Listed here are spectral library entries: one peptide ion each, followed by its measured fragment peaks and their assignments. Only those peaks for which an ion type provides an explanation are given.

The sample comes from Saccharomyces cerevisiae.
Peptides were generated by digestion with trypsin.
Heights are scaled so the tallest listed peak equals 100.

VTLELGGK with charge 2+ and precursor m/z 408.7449
-----
{616.3690, 100} y(6)
{717.4164, 97} y(7)
{173.1290, 53} a(2)
{374.2414, 47} y(4)
{503.2844, 38} y(5)
{261.1568, 36} y(3)
{201.1244, 28} b(2)
{215.1399, 13} int TL
{187.1452, 12} int TL-CO
{485.2745, 12} y(5)-H2O
{204.1350, 11} y(2)
{243.1347, 10} int LE
{183.1134, 8} b(2)-H2O
{344.1822, 7} int TLE
{699.4026, 7} y(7)-H2O
{129.1027, 6} y(1)-H2O
{296.1973, 5} b(3)-H2O
{147.1134, 5} y(1)
{197.1289, 4} int TL-H2O
{308.6895, 2} y(6)(2+)
{130.0867, 2} y(1)-NH3
{186.1257, 2} y(2)-H2O
{598.3596, 2} y(6)-H2O
{357.1771, 2} int ELGG
{359.2137, 2} y(7)(2+)
{399.7412, 2} precursor-H2O(2+)
{225.1248, 2} int LE-H2O
{413.2416, 1} int LELG
-----
Estimated confidence: secure, 99%

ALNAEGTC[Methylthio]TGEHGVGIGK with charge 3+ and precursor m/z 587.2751
-----
{157.1342, 100} a(2)
{204.1352, 35} y(2)
{185.1292, 35} b(2)
{631.2898, 25} y(13)(2+)
{158.0930, 25} int NA-CO
{129.1028, 22} y(1)-H2O
{186.0880, 22} int NA
{853.4584, 21} y(9)
{299.1732, 20} b(3)
{667.3931, 19} y(7)
{1261.5702, 18} y(13)
{1103.5042, 18} y(11)
{530.3331, 17} y(6)
{147.1135, 17} y(1)
{954.5063, 16} y(10)
{374.2417, 14} y(4)
{695.8104, 14} y(14)(2+)
{110.0716, 14} imm H
{552.2530, 13} y(11)(2+)
{686.8065, 12} y(14)-H2O(2+)
{102.0552, 10} imm E
{731.3303, 9} y(15)(2+)
{130.0869, 8} y(1)-NH3
{602.7808, 8} y(12)(2+)
{315.1320, 8} int NAE
{228.1347, 7} int LN
{622.2823, 7} y(13)-H2O(2+)
{173.0932, 6} int AE-CO
{1390.6270, 6} y(14)
{779.8391, 6} y(16)-NH3(2+)
{201.0880, 5} int AE
{788.3531, 5} y(16)(2+)
{186.1263, 5} y(2)-H2O
-----
Estimated confidence: secure, 99%